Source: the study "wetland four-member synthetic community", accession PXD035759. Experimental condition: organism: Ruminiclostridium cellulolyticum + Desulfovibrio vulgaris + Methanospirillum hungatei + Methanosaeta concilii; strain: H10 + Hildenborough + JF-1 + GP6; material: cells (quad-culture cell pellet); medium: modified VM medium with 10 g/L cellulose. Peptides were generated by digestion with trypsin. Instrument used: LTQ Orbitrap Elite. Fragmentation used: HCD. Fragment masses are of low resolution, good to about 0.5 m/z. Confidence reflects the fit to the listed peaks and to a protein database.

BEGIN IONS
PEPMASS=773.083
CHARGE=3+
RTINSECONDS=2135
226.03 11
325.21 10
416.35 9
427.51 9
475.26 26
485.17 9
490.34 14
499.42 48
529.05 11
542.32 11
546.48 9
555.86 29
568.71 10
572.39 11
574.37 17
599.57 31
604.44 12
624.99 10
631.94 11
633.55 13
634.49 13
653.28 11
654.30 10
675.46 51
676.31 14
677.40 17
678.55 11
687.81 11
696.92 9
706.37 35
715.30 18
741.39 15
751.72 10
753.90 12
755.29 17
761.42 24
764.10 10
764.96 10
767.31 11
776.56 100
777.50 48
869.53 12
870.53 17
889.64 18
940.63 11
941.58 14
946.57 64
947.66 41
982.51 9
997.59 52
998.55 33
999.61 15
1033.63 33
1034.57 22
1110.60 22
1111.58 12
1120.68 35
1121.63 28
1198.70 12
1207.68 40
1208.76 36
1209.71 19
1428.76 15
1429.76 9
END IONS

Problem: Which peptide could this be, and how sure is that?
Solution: KPVESLSQAGISSSGITTVNSVR (prob. 0.99)

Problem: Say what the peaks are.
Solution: 475.26 = y4, 574.37 = y5, 675.46 = y6, 776.56 = y7, 889.64 = y8, 946.57 = y9, 1033.63 = y10, 1120.68 = y11, 1207.68 = y12, 604.44 = y12(2+), 325.21 = b3, 741.39 = b7, 869.53 = b8, 940.63 = b9, 997.59 = b10, 499.42 = b10(2+), 1110.60 = b11, 555.86 = b11(2+), 599.57 = b12(2+), 1428.76 = b15, 677.40 = b14-H2O(2+), 767.31 = prec-H2O(3+), 676.31 = y6+i, 777.50 = y7+i, 947.66 = y9+i, 998.55 = b10+i, 1034.57 = y10+i, 1111.58 = b11+i, 1121.63 = y11+i, 1208.76 = y12+i, 1429.76 = b15+i